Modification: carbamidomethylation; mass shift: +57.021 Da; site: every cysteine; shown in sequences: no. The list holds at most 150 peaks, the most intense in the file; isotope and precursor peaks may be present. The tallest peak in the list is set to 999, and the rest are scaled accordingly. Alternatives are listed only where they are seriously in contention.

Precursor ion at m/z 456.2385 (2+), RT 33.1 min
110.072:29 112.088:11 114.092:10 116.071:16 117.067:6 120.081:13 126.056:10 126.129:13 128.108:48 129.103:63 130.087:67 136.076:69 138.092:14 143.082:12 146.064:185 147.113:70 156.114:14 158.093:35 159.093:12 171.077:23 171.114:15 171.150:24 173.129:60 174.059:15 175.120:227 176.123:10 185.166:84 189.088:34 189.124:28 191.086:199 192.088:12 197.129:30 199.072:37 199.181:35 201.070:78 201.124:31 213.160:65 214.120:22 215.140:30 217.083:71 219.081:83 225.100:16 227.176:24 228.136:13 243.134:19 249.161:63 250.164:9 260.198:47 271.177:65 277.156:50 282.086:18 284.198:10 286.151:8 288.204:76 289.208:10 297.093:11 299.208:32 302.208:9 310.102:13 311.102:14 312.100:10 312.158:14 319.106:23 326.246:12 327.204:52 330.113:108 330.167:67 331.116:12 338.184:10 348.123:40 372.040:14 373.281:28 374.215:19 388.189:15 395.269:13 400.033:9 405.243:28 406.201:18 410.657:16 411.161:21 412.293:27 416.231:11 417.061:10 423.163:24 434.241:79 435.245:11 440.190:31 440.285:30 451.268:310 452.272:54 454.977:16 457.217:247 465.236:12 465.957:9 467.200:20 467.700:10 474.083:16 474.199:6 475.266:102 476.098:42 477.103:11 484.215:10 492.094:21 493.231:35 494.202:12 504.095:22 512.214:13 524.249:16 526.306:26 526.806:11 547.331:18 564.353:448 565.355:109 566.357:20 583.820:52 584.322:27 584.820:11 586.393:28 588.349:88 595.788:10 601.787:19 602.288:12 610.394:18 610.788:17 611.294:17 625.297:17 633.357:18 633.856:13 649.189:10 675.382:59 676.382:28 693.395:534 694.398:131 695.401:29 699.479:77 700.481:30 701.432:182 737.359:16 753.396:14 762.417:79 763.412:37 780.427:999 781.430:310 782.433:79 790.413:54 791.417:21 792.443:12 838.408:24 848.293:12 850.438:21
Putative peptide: MSEIYLR
Confidence in the match: 99%
Modified residues: none
Chemical formula: C40H66N10O12S
Calculated mass: 910.4582 Da
Share of listed intensity explained: 61%
Protein match: Fermitin family homolog 3 (FERMT3, Q86UX7)
Measured neutral mass: 910.462 Da
Order not fixed by the main ion series: none
Annotation: 175.120 [y_1+], 288.204 [y_2+], 451.268 [y_3+], 564.353 [y_4+], 693.395 [y_5+], 780.427 [y_6+], 219.081 [b_2+], 348.123 [b_3+], 737.359 [b_6+], 158.093 [y_1-NH3+], 271.177 [y_2-NH3+], 434.241 [y_3-NH3+], 547.331 [y_4-NH3+], 675.382 [y_5-H2O+], 762.417 [y_6-H2O+], 201.070 [b_2-H2O+], 330.113 [b_3-H2O+], 191.086 [a_2+], 189.088 [int. SE-CO], 199.072 [int. SE-H2O], 215.140 [int. EI-CO], 217.083 [int. SE], 243.134 [int. EI], 249.161 [int. IY-CO], 277.156 [int. IY], 312.158 [int. SEI-H2O], 330.167 [int. SEI], 388.189 [int. EIY-H2O], 406.201 [int. EIY], 493.231 [int. SEIY], 112.088 [immonium R-NH3], 136.076 [immonium Y], 176.123 [y_1+ M+1], 192.088 [a_2+ M+1], 250.164 [int. IY-CO M+1], 289.208 [y_2+ M+1], 331.116 [b_3-H2O+ M+1], 435.245 [y_3-NH3+ M+1], 452.272 [y_3+ M+1], 565.355 [y_4+ M+1], 566.357 [y_4+ M+2], 676.382 [y_5-H2O+ M+1], 694.398 [y_5+ M+1], 695.401 [y_5+ M+2], 781.430 [y_6+ M+1], 782.433 [y_6+ M+2]

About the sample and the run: Species of origin: Homo sapiens. Fragmentation type: HCD.